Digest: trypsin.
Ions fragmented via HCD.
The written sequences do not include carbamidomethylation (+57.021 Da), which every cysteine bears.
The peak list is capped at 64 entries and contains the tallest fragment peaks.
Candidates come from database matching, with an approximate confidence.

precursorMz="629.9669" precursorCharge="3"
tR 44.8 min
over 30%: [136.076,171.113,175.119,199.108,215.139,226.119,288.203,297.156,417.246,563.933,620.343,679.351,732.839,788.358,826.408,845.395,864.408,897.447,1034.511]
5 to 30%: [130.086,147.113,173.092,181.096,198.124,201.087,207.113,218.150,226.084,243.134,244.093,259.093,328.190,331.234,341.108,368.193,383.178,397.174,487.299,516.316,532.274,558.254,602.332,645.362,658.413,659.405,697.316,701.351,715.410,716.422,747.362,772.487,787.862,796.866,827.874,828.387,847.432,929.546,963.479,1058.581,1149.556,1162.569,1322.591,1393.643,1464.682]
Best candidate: PTPQAACQHAFFDELR
P(correct): 0.99
Modified residues: only the fixed ones
Formula: C83H122N24O25S
Bond coverage: 14 of 15
Neutral mass: 1886.879 Da
Ions assigned:
171.113	a2+
897.447	y7+
288.203	y2+
845.395	y14++
826.408	y6+
417.246	y3+
226.119	internal PQ
732.839	y12++
563.933	y14+++
1034.511	y8+
175.119	y1+
788.358	y13-NH3++
199.108	b2+
297.156	internal PQA
679.351	y5+
215.139	internal EL-CO
697.316	y11++
1322.591	y10+
1464.682	y12+
796.866	y13++
532.274	y4+
1393.643	y11+
1162.569	y9+
368.193	internal PQAA
198.124	internal PQ-CO
243.134	internal EL
181.096	b2-H2O+
787.862	y13-H2O++